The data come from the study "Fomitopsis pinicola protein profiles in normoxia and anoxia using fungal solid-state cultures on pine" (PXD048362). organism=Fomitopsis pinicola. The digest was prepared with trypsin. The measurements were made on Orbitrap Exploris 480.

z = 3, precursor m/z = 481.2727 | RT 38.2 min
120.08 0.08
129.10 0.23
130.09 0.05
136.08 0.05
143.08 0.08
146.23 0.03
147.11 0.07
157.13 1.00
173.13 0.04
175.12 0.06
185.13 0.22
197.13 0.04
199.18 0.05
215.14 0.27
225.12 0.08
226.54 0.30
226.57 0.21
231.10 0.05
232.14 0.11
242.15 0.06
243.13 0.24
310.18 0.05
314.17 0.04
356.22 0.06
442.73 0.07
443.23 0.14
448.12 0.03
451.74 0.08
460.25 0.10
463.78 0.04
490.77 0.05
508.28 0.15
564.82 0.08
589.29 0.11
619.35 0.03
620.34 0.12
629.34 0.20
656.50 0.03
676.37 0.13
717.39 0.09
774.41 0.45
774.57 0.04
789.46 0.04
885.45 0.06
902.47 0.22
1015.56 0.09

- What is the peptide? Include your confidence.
    AIELLQGKEVEGR: 0.99

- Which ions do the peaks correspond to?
  a2+ 157.13
y1+ 175.12
b2+ 185.13
int. IE-CO 215.14
int. IE-H2O 225.12
y2+ 232.14
int. LQ 242.15
int. IE 243.13
b3+ 314.17
int. IEL 356.22
y8-H2O++ 442.73
y4-NH3+ 443.23
y8++ 451.74
y4+ 460.25
y9++ 508.28
y10++ 564.82
y5+ 589.29
y11-H2O++ 620.34
y11++ 629.34
y6+ 717.39
y7+ 774.41
y8-NH3+ 885.45
y8+ 902.47
y9+ 1015.56

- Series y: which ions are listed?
  y1, y2, y4, y5, y6, y7, y8, y9, y10 and y11.

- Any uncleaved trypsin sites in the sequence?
  Yes; the enzyme missed 1, after K8.

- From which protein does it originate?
  RNA-binding domain-containing protein (DAEQUDRAFT_749328, A0A165SWL2, Daedalea quercina), residues 286 to 298 (not unique: other genes encoding it, 1).